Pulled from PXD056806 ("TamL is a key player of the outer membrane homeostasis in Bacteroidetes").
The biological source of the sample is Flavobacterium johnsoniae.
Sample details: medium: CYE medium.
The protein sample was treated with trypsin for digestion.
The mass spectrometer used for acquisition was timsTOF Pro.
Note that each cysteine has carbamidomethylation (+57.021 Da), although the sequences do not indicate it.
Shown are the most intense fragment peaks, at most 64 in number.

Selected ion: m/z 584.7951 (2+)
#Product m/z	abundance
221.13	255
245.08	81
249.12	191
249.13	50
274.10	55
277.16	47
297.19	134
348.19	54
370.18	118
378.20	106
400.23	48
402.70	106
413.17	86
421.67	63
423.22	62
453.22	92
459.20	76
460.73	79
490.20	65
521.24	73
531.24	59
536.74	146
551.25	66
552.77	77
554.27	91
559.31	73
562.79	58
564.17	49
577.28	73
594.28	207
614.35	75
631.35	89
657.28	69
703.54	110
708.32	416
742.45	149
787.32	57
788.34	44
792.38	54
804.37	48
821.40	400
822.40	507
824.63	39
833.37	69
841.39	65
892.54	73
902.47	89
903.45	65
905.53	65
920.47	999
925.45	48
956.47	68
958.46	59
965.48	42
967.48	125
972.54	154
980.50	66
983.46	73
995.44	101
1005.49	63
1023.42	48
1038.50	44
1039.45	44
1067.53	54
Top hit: TFVINTDSSGK
How sure: firm
Modifications: none; Chemical formula: C50H81N13O19; Matched intensity: 41%; Bond coverage: 6 of 10; From protein: Alpha-2-macroglobulin domain protein (SAMN05444388_101405, A0A1M5GGP9); Protein's organism: Flavobacterium johnsoniae; Measured neutral mass: 1167.576 Da
Explained peaks: 920.47 is y9, 708.32 is y7, 821.40 is y8, 221.13 is a2, 594.28 is y6, 249.12 is b2, 378.20 is y4, 902.47 is y9-H2O, 460.73 is y9++, 903.45 is y9-NH3, 348.19 is b3, 1067.53 is y10, 804.37 is y8-NH3